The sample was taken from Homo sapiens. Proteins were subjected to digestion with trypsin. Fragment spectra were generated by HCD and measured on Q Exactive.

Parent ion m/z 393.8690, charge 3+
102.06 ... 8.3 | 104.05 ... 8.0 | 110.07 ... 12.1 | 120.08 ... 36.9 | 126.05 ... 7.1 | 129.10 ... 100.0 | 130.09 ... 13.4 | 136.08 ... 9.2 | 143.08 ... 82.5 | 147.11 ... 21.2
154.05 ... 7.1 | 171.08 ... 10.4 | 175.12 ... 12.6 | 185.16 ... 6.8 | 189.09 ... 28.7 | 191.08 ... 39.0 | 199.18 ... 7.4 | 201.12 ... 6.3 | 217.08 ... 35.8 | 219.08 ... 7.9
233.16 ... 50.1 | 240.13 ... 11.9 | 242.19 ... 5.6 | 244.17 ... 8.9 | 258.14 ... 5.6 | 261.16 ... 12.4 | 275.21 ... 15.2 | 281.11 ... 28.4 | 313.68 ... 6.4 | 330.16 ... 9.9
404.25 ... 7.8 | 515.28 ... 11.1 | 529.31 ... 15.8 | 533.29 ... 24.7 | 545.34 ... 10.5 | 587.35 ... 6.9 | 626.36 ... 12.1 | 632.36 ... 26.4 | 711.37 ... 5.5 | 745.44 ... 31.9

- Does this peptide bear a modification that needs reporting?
  No, nothing to report.

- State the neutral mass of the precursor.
  Subtract 1.00728 from the m/z and multiply the result by 3: 1178.585 Da.

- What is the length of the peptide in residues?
  A total of 10 residues.

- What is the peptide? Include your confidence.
  SMSELVEEKK (confidence 99%)

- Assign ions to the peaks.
  102.06	imm E
104.05	imm M
129.10	y1-18
130.09	y1-17
147.11	y1
191.08	a2
219.08	b2
258.14	y4-18^2
275.21	y2
330.16	SEL internal
404.25	y3
515.28	y4-18
533.29	y4
632.36	y5
745.44	y6

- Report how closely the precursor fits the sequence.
  The mass error is -0.1 ppm, as the calculated m/z is 393.8690.

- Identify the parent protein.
  Isoform 2 of A-kinase anchor protein SPHKAP (SPHKAP, Q2M3C7-2), residues 1543 to 1552.